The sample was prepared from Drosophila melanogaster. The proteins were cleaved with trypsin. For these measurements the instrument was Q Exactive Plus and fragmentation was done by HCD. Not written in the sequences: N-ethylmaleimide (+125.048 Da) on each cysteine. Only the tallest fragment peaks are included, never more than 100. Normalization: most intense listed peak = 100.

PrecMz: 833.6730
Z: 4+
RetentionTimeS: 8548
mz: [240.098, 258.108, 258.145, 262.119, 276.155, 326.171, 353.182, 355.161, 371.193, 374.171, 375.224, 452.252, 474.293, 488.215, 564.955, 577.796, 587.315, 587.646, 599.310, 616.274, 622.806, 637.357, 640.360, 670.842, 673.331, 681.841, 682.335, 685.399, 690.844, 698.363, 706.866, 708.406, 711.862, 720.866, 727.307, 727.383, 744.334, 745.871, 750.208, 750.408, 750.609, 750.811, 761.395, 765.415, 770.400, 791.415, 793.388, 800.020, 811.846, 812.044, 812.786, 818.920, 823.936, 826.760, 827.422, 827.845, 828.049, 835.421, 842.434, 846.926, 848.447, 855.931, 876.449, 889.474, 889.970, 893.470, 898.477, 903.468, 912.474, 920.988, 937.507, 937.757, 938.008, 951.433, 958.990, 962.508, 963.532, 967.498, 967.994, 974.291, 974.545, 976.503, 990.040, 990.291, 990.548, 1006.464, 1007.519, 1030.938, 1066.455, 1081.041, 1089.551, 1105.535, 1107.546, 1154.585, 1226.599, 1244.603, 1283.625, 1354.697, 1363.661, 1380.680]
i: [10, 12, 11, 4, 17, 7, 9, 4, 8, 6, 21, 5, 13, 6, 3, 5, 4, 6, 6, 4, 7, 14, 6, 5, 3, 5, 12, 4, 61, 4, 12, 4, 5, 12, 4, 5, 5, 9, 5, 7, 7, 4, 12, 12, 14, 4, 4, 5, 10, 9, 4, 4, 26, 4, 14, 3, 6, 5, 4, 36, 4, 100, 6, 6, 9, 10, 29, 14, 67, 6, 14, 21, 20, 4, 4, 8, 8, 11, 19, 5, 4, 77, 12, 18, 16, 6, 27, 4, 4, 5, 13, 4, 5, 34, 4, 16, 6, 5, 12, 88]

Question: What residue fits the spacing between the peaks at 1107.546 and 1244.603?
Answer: A difference of 137.057 is observed; it matches histidine (H), residue mass 137.059.

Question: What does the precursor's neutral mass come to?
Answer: It comes to 3330.663 Da, via (m/z − 1.00728) × 4.

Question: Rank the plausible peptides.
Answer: {"EQIVEGHSLNHPVVNGIQPEFNQQYVVEK": 0.99}

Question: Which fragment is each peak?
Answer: 855.931 -> b16^2+ | 1380.680 -> y11 | 976.503 -> b18^2+ | 912.474 -> b17^2+ | 690.844 -> y11^2+ | 846.926 -> b16-H2O^2+ | 1154.585 -> y9 | 1007.519 -> y8 | 375.224 -> y3 | 967.994 -> b18-NH3^2+ | 276.155 -> y2 | 1244.603 -> b11 | 637.357 -> y5 | 903.468 -> b17-H2O^2+ | 827.422 -> b15^2+ | 770.400 -> b14^2+ | 474.293 -> y4 | 1089.551 -> b20^2+ | 765.415 -> y6 | 258.108 -> b2 | 720.866 -> b13^2+ | 1363.661 -> y11-NH3 | 761.395 -> b14-H2O^2+ | 682.335 -> y11-NH3^2+ | 258.145 -> y2-H2O | 967.498 -> b18-H2O^2+ | 240.098 -> b2-H2O | 893.470 -> y7 | 745.871 -> y12-H2O^2+ | 353.182 -> b3-H2O | 371.193 -> b3 | 622.806 -> b11^2+ | 1283.625 -> y10 | 374.171 -> int PEF | 876.449 -> y7-NH3 | 488.215 -> int PEFN | 711.862 -> b13-H2O^2+ | 577.796 -> y9^2+ | 681.841 -> y11-H2O^2+ | 1081.041 -> b20-NH3^2+ | 1107.546 -> b10 | 452.252 -> b4-H2O | 744.334 -> int PEFNQQ | 262.119 -> int FN | 616.274 -> int PEFNQ | 1226.599 -> b11-H2O | 793.388 -> b7 | 355.161 -> int QPE

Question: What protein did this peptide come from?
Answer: GH13542p (vap, Q8IR23), residues 329 to 357.

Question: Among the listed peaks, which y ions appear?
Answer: y2, y3, y4, y5, y6, y7, y8, y9, y10 and y11.